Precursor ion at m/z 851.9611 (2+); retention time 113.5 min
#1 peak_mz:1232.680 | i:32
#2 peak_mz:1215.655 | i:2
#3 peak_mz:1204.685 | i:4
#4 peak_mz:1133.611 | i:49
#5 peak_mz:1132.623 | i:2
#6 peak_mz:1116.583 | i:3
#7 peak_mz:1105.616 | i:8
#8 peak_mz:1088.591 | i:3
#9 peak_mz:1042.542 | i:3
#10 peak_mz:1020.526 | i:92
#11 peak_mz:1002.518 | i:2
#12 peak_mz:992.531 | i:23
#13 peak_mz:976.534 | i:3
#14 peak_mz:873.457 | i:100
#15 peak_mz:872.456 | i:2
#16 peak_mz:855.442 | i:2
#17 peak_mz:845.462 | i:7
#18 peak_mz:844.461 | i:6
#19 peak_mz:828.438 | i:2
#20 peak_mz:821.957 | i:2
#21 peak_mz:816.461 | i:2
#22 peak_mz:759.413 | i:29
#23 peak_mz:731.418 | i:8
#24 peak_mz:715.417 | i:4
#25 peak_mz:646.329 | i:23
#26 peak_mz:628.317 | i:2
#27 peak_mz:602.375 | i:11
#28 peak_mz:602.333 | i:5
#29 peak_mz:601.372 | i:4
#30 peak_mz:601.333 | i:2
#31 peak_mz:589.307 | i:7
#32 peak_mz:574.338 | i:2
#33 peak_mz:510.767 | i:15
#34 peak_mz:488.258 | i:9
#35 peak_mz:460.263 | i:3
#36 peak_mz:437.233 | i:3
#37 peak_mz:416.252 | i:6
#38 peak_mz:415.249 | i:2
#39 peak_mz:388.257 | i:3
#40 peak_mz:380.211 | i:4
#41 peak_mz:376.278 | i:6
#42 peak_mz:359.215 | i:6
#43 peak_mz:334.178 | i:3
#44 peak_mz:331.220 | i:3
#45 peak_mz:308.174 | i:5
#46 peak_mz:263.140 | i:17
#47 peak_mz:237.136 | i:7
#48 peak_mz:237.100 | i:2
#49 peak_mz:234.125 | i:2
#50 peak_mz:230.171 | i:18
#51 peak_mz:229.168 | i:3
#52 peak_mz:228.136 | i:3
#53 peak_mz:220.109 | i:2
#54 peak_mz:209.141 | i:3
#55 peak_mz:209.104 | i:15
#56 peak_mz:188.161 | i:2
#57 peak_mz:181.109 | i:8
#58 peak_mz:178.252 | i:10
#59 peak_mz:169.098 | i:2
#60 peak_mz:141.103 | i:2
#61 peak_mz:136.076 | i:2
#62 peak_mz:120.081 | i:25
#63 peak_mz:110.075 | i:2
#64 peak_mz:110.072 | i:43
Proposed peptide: (+229.16)-EETGLNFIVHAPF
Conf.: 99%
Elemental formula: C77[13C]4H120N17[15N]O22
Intensity explained: 83%
Bond coverage: 11 of 12
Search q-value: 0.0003
From protein: Superfamily I DNA/RNA helicase (Dhaf_0634, B8FV53)
Protein positions: 291-303
Neutral mass: 1701.908 Da
Peptide ends: one end was not made by the enzyme
Fragment matches: b6+ at 873.457 | b7+ at 1020.526 | b8+ at 1133.611 | immonium H at 110.072 | b9+ at 1232.680 | b5+ at 759.413 | immonium F at 120.081 | b4+ at 646.329 | a7+ at 992.531 | tag ion at 230.171 | y2+ at 263.140 | int(HA) at 209.104 | b2+ at 488.258 | a8+ at 1105.616 | a5+ at 731.418 | int(HA-CO) at 181.109 | b3+ at 589.307 | a6+ at 845.462 | int(VH) at 237.136 | b1+ at 359.215 | int(VHA) at 308.174 | a9+ at 1204.685 | b8-NH3+ at 1116.583 | a1+ at 331.220 | int(VH-CO) at 209.141 | int(LN) at 228.136 | y3+ at 334.178 | a2+ at 460.263 | int(AP-CO) at 141.103 | y11+ at 1215.655 | int(AP) at 169.098 | b7-H2O+ at 1002.518 | b6-H2O+ at 855.442 | b4-H2O+ at 628.317

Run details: The biological material was derived from Desulfitobacterium hafniense DCB-2. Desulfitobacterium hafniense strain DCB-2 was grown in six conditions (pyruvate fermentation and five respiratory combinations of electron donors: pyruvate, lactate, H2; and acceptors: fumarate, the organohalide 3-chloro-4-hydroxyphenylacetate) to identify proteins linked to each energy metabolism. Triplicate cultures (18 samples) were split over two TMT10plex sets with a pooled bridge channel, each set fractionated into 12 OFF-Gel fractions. Sample conditions: strain: DCB-2; material: cells; extract: OFF-Gel peptide fraction; fraction: 02. The digestion used trypsin. Instrument used: Orbitrap Fusion Lumos. Fragmentation used: HCD.